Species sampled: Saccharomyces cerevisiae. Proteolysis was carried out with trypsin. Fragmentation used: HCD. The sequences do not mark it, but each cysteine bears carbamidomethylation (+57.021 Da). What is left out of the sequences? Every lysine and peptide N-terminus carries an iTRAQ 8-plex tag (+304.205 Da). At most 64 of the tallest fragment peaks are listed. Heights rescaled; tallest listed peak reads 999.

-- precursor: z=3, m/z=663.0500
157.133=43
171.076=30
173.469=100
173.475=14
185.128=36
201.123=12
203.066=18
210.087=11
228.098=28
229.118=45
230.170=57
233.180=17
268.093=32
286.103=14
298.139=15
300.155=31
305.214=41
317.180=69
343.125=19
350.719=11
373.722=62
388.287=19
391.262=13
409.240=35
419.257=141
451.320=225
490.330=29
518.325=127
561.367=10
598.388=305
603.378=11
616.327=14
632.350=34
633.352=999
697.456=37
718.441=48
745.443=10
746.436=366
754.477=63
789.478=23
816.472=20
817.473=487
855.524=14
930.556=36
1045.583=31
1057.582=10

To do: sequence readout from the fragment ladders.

A neutral mass of 1986.128 Da follows from the precursor at m/z 663.0500 with charge 3+.

For the y series, read from the C-terminus and start from water plus a proton (19.018):
y1 451.320: +432.302 = K(+304.21)
y2 598.388: +147.068 = F
y3 697.456: +99.068 = V
y4 754.477: +57.021 = G
y5 855.524: +101.047 = T
y7 1057.582: +202.058 = a gap that may be A + M, or D + S (this step gives no order)
Gap from the last y ion to MH+: 929.55 = an unread stretch

b ladder as read from the N-terminus, with a proton (1.007) as the base:
b1 419.257: +418.250 = N with the terminal +304.21
b2 518.325: +99.068 = V
b3 633.352: +115.027 = D
b4 746.436: +113.084 = L/I
b5 817.473: +71.037 = A
b6 930.556: +113.083 = L/I
b7 1045.583: +115.027 = D

b 1045.583 plus y 855.524 differs from the neutral mass plus two protons by 87.04 = S

Matched to NVDIAIDSTGVFK, 1986.125 Da calc. Caveat: nothing in these steps tells L from I.

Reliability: 99%
Peak annotations:
- 157.133: IA-CO internal
- 185.128: IA internal
- 201.123: DI-CO internal
- 203.066: DS internal
- 229.118: DI internal
- 300.155: DIA internal
- 305.214: whole tag
- 391.262: a_1
- 419.257: b_1
- 451.320: y_1
- 490.330: a_2
- 518.325: b_2
- 598.388: y_2
- 616.327: b_3-NH3
- 633.352: b_3
- 697.456: y_3
- 718.441: a_4
- 746.436: b_4
- 754.477: y_4
- 789.478: a_5
- 817.473: b_5
- 855.524: y_5
- 930.556: b_6
- 1045.583: b_7
- 1057.582: y_7